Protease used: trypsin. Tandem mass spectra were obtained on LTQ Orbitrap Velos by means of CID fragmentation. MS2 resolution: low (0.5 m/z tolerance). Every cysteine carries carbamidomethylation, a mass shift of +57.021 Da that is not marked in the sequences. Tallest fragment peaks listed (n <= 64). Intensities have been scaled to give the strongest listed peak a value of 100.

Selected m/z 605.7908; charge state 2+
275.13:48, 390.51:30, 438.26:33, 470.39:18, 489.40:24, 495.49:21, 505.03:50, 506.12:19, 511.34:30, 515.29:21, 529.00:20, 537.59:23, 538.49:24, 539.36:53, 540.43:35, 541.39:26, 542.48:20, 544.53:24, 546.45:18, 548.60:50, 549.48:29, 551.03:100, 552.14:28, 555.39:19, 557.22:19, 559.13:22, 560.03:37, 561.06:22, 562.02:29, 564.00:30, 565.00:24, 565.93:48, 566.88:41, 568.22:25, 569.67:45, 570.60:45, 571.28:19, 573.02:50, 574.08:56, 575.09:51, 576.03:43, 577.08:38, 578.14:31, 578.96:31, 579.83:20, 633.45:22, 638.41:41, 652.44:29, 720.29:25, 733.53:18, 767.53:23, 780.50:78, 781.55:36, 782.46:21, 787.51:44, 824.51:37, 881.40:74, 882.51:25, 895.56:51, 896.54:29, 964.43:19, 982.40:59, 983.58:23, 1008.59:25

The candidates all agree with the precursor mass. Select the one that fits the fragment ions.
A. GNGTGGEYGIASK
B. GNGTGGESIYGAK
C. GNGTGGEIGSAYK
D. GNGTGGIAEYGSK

Answer: B
Match counts for b and y ions: 7 for A, 10 for B, 7 for C and 6 for D.

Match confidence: 0.99
Interpreted peaks:
m/z 275.13: y_3
m/z 438.26: y_4
m/z 573.02: b_7
m/z 638.41: y_6
m/z 767.53: y_7
m/z 824.51: y_8
m/z 881.40: y_9
m/z 882.51: y_9 M+1
m/z 964.43: y_10-18
m/z 982.40: y_10
m/z 983.58: y_10 M+1